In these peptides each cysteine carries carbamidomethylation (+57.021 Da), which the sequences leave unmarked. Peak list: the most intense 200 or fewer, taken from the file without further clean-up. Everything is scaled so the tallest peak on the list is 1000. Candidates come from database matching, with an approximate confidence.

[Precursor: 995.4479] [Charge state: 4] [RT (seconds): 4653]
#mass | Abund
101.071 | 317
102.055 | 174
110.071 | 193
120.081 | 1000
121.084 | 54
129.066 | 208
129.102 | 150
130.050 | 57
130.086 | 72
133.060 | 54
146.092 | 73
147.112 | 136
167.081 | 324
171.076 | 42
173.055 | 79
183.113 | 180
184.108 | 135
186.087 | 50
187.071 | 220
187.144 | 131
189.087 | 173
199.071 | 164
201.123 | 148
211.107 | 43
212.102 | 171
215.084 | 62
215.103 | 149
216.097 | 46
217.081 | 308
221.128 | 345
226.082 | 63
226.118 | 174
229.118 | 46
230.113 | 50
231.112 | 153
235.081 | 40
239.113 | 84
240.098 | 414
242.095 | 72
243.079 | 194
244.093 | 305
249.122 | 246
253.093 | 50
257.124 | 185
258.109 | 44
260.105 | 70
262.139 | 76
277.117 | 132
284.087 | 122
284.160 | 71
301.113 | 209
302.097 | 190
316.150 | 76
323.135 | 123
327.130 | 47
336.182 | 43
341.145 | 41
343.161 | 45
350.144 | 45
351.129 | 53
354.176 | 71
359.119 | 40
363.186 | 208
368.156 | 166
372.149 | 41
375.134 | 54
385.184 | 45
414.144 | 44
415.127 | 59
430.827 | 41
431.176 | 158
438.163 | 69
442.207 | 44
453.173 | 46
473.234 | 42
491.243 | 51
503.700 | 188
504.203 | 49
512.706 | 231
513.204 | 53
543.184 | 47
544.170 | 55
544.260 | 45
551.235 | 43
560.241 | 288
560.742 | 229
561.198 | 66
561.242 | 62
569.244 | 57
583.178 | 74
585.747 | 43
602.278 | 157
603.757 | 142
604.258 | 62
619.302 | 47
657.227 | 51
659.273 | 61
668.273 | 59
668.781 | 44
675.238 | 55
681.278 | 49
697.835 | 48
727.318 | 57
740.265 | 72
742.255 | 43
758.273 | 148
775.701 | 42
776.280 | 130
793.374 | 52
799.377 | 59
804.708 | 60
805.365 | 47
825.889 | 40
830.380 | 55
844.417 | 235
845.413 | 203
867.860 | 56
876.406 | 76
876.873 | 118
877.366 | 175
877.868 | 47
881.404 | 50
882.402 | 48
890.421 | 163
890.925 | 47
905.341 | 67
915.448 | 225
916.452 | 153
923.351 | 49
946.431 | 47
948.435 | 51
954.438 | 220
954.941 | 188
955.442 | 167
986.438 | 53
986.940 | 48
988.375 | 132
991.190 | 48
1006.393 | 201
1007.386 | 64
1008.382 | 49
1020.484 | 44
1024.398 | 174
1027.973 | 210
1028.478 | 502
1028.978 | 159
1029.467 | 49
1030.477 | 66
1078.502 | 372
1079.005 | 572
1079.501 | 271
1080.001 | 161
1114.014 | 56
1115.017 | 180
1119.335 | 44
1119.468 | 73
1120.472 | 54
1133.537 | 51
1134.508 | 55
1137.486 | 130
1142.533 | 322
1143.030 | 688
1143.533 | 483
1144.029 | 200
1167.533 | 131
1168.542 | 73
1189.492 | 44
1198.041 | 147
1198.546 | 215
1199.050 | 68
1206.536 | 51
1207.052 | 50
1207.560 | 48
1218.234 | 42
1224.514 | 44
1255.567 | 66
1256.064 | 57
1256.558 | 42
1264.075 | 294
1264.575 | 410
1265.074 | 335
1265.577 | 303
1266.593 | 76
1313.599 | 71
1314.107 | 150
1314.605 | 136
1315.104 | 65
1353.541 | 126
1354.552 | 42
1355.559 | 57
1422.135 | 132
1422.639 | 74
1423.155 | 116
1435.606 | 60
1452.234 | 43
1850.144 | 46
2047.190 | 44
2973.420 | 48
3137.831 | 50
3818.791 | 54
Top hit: QMDGEGGTFTLSEVDQGATFEQQQQVHDAPQQQTDK, very strong
Formula: C165H252N48O65S
Theoretical neutral mass: 3977.7610 Da
Precursor mass error: +0.4 ppm
Bond coverage: 28 of 35
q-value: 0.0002
Observed mass: 3977.762 Da
Stretches of unproven order: Q1-M2, G4-E5, E21-Q22, Q25-V26, P30-Q31
Fragment ions: immonium F 120.081 | y20^2+i 1143.030 | y18^2+i 1079.005 | y17^2+i 1028.478 | y20^2+2i 1143.533 | y22^2+i 1264.575 | y18^2 1078.502 | y22^2+2i 1265.074 | y20^2 1142.533 | a1 101.071 | internal-GEG 244.093 | y22^2+3i 1265.577 | y22^2 1264.075 | y18^2+2i 1079.501 | y7 844.417 | y8 915.448 | y16^2 954.438 | y21-NH3^2+i 1198.546 | y17^2 1027.973 | internal-DQG 301.113 | y3 363.186 | y7+i 845.413 | b10-H2O 1006.393 | y20^2+3i 1144.029 | b2-NH3 243.079 | immonium H 110.071 | internal-DGE 302.097 | y16^2+i 954.941 | internal-QGA 257.124 | immonium E 102.055 | b10 1024.398 | internal-GAT-H2O 212.102 | y16^2+2i 955.442 | y18^2+3i 1080.001 | y17^2+2i 1028.978 | internal-SEVD 431.176 | y5-NH3 602.278 | y8+i 916.452 | y1-H2O 129.102 | y23^2+i 1314.107 | b8-H2O 758.273 | y21-NH3^2 1198.041 | y1 147.112 | y23^2+2i 1314.605 | y10 1167.533 | b8 776.280 | b11 1137.486 | b13 1353.541 | internal-DGE-H2O 284.087 | y2 262.139 | internal-SEV 316.150 | y10+i 1168.542 | b11-H2O 1119.468 | b2-H2O 242.095 | y1-NH3 130.086 | internal-PQQ 354.176 | y23^2 1313.599 | b2 260.105 | y21-NH3^2+2i 1199.050 | b9-H2O 905.341 | b5 561.198 | y9 1030.477 | y22-NH3^2 1255.567 | y23^2+3i 1315.104 | internal-GEG-H2O 226.082 | y21^3 804.708 | b14-NH3 1435.606 | b4-NH3 415.127 | y22-NH3^2+i 1256.064 | b13+2i 1355.559 | y19^2 1114.014 | b5-NH3 544.170 | b7 675.238 | immonium F+i 121.084 | b3 375.134 | b11-H2O+i 1120.472 | y4 491.243 | b7-H2O 657.227 | y20-H2O^2 1133.537 | y15-NH3^2 881.404 | internal-GAT 230.113 | b9 923.351 | y12^2 697.835 | precursor-NH3^4 991.190 | b5-H2O 543.184 | y5 619.302 | internal-GGT 216.097 | internal-VDQ 343.161 | internal-QQQ 385.184 | b4-H2O 414.144 | b12 1224.514 | y4-H2O 473.234 | y22-NH3^2+2i 1256.558 | b13+i 1354.552 | internal-DQGA 372.149 | internal-DGEG 359.119 | y14^2 825.889

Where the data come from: Species sampled: Brugia malayi. Sample details: material: whole worms; time: adult female; treatment: PNGase F deglycosylation in 18O water; extract: total tryptic peptides (no enrichment). Digestion of the proteins employed trypsin. Spectra were acquired by HCD fragmentation; the instrument was Q Exactive.